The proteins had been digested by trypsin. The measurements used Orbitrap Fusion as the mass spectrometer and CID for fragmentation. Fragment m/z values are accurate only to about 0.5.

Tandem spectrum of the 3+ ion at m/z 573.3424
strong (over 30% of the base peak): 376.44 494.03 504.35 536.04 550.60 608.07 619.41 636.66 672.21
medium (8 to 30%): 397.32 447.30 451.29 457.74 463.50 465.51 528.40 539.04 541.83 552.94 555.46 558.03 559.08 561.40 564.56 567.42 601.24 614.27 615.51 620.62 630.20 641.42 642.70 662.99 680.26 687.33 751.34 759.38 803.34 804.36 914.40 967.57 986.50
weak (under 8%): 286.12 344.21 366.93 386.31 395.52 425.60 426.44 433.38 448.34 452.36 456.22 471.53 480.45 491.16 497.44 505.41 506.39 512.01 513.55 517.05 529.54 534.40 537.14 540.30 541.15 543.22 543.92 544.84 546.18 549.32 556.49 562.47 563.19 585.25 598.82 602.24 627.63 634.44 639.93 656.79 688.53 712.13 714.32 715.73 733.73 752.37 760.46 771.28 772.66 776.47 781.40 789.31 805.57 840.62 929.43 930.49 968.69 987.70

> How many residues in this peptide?
12 residues long.

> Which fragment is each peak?
376.44 [y1]; 447.30 [y2]; 465.51 [b6^2]; 494.03 [b7^2]; 504.35 [y3]; 505.41 [y3+i]; 550.60 [b8^2]; 567.42 [precursor-H2O^3]; 601.24 [y9^2 or y4-H2O]; 608.07 [b9^2]; 619.41 [y4]; 636.66 [b10^2]; 662.99 [b11-H2O^2]; 672.21 [b11^2]; 759.38 [b5]; 760.46 [b5+i]; 986.50 [b7]; 987.70 [b7+i]

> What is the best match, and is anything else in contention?
(tmt)-SSLLEK(ac)GLDGAK(tmt) [99%]

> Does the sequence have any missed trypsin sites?
It has none.

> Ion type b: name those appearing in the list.
b5, b6, b7, b8, b9, b10 and b11.

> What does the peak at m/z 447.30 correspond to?
The peak at m/z 447.30 is assigned to y2, which represents the last 2 residues (AK), charge 1+.

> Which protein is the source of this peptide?
Dermcidin (DCD, P81605), residues 63 to 74.